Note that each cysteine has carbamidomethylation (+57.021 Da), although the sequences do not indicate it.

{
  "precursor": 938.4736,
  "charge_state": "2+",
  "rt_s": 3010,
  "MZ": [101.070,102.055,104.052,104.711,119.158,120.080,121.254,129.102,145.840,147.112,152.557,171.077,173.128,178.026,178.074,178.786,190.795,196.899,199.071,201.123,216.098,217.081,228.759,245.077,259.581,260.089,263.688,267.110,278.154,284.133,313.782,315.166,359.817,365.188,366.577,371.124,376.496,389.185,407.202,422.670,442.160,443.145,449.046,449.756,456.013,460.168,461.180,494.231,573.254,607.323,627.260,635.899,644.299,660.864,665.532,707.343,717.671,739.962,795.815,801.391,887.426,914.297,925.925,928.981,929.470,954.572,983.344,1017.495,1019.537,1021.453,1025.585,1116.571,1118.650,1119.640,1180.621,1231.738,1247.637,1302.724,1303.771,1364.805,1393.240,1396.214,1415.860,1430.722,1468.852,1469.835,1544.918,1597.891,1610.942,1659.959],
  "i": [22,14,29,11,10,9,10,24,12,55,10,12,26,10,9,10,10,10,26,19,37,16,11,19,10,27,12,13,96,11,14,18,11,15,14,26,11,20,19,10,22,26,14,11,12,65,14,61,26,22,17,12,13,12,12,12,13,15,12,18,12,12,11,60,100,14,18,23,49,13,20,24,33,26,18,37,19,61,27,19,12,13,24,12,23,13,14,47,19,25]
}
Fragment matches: y1 147.112, y2 278.154, y3 407.202, y4 494.231, y5 607.323, y8 1019.537, y11 1302.724, b2 216.098, b4 460.168, b5 573.254, b6 644.299, y1-H2O 129.102, y3-H2O 389.185, b2-NH3 199.071, b4-H2O 442.160, b4-NH3 443.145, b6-NH3 627.260, a1 101.070, parent-H2O 2+ 928.981, parent-NH3 2+ 929.470, internal LS-CO 173.128, internal LS 201.123, internal SE 217.081, internal DE 245.077, immonium E 102.055, immonium M 104.052
Best match: QSDELALVRQQLSEMK picked at isotope +1
Reliability: 0.90
Lower-ranked matches: -
Elemental formula: C78H135N23O28S; Calculated monoisotopic mass: 1873.9568 Da; Matched intensity: 48%; Cleavages seen: 10 of 15; Protein: Ribosome-binding protein 1 (RRBP1, Q9P2E9); Location: 1247-1262; Taxon: Homo sapiens; Stretches of unproven order: Q1-S2, D3-E4, L7-V8, R9-Q11

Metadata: Origin (species): Homo sapiens. The proteins underwent trypsin digestion. Peptide fragmentation: HCD.